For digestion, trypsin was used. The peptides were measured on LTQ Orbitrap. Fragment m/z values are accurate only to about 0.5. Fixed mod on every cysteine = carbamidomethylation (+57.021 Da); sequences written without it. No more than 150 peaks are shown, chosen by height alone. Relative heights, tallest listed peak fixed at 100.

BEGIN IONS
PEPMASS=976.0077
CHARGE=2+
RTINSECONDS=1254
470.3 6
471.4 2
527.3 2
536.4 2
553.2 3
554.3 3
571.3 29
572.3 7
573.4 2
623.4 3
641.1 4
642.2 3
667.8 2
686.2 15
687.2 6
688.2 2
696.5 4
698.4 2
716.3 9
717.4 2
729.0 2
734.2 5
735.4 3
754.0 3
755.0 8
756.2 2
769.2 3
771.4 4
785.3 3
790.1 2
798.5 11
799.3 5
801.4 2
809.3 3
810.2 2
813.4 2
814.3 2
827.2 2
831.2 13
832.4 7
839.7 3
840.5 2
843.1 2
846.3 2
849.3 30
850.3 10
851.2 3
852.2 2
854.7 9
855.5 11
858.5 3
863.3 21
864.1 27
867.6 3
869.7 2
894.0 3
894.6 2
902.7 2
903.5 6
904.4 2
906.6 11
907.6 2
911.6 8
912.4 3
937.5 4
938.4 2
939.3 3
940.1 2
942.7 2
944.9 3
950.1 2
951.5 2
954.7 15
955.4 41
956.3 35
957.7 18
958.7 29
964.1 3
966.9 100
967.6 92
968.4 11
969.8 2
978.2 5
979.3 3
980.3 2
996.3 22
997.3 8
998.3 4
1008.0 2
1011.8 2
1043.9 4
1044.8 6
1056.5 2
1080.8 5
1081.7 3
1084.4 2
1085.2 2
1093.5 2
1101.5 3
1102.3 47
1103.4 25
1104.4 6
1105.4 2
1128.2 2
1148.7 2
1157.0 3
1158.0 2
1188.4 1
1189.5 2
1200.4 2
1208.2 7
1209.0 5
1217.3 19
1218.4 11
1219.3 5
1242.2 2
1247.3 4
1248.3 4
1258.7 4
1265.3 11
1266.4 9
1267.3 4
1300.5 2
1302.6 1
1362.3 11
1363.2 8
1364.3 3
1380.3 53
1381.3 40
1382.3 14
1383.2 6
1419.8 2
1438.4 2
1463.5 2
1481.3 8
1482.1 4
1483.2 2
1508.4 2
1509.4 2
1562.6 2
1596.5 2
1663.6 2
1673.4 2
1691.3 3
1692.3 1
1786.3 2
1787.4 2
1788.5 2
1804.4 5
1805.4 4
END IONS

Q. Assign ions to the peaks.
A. y4 = 470.3, y6 = 686.2, y9 = 955.4, y10 = 1102.3, y11 = 1217.3, y14²⁺ = 798.5, y15²⁺ = 854.7, y16²⁺ = 911.6, b6 = 734.2, b7 = 849.3, b8 = 996.3, b11 = 1265.3, b13 = 1481.3, y10-H2O = 1084.4, y11-NH3 = 1200.4, b6-H2O = 716.3, b7-H2O = 831.2, b11-NH3 = 1248.3, b13-H2O = 1463.5, y5 or b5 = 571.3, y12 or b12 = 1380.3, parent-H2O²⁺ = 966.9, y4 isotope = 471.4, y6 isotope = 687.2, b6 isotope = 735.4, b7 isotope = 850.3, b8 isotope = 997.3, y10-H2O isotope = 1085.2, y10 isotope = 1103.4, y11 isotope = 1218.4, b11 isotope = 1266.4, b13 isotope = 1482.1

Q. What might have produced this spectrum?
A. ELLSKYDFPGDDTPIIK [high, 99%]

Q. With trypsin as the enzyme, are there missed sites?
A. Count: 1. Location: after K5.

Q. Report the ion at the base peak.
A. What appears at m/z 966.9 is parent-H2O²⁺, namely the whole peptide after loss of water.

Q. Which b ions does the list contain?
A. b6, b7, b8, b11 and b13.

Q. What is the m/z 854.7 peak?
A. The annotation at m/z 854.7 is y15²⁺, which stands for the last 15 residues (LSKYDFPGDDTPIIK), charge 2+.